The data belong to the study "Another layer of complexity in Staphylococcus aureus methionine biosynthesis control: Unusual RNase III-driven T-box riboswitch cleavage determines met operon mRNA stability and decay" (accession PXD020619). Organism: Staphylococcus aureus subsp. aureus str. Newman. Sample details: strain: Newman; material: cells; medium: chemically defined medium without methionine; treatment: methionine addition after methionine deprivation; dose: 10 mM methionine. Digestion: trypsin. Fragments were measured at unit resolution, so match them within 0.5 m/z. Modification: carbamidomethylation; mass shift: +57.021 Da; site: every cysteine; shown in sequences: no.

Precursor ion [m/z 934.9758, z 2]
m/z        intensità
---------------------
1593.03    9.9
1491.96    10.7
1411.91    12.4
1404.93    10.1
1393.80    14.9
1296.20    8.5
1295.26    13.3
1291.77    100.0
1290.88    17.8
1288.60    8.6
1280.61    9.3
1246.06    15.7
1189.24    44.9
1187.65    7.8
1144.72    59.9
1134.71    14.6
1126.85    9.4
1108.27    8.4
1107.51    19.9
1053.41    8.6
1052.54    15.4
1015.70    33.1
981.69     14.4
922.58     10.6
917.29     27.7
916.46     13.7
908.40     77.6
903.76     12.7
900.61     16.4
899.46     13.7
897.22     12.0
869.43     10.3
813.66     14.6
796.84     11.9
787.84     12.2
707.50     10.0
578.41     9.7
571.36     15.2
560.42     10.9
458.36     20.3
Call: LYTSLFEDSEIITMAK(+8)
Match confidence: 0.99
PTMs: a heavy SILAC label on K16; Formula: C78[13C]6H133N15[15N]2O28S; Cleavages seen: 10 of 15; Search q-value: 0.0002; Source protein: Uncharacterized protein (NWMN_1118, A0A0H3KFY3)
Fragment ions: y4+ at 458.36 | b5-H2O+ at 560.42 | y5+ at 571.36 | b5+ at 578.41 | b6-H2O+ at 707.50 | y7+ at 813.66 | y8+ at 900.61 | y9+ at 1015.70 | y10+ at 1144.72 | y11+ at 1291.77 | b12-H2O+ at 1393.80 | y12+ at 1404.93 | b12+ at 1411.91 | y13+ at 1491.96 | y14+ at 1593.03